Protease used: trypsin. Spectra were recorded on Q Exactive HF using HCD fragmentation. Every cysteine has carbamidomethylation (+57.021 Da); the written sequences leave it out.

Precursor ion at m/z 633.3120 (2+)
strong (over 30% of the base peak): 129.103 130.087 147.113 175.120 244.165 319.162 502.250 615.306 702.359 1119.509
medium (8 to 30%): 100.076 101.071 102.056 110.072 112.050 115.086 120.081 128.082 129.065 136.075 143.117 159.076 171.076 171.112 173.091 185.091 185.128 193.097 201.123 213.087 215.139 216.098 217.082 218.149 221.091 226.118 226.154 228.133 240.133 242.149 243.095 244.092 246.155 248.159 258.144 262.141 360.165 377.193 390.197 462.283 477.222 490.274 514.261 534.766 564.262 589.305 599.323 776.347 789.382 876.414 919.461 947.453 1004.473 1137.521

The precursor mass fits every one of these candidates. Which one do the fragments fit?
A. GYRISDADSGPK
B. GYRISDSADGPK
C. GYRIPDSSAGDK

GYRIPDSSAGDK, listed as C. Matched b and y ions per candidate: 7 for A, 7 for B and 16 for C.

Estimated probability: 99%
Ion assignments: int(AG-CO) 101.071, int(AG) 129.065, y(1)-H2O+ 129.103, y(1)-NH3+ 130.087, Imm-Y 136.075, y(1)+ 147.113, int(SA) 159.076, int(PD-CO) 185.091, a(2)+ 193.097, int(PD) 213.087, int(SAG) 216.098, b(2)+ 221.091, int(AGD) 244.092, y(2)+ 262.141, y(3)+ 319.162, b(3)-NH3+ 360.165, b(3)+ 377.193, y(4)+ 390.197, a(4)+ 462.283, y(5)+ 477.222, b(4)+ 490.274, y(10)-H2O++ 514.261, y(6)+ 564.262, b(6)+ 702.359, y(8)+ 776.347, b(7)+ 789.382, b(8)+ 876.414, a(9)+ 919.461, b(9)+ 947.453, b(10)+ 1004.473, b(11)+ 1119.509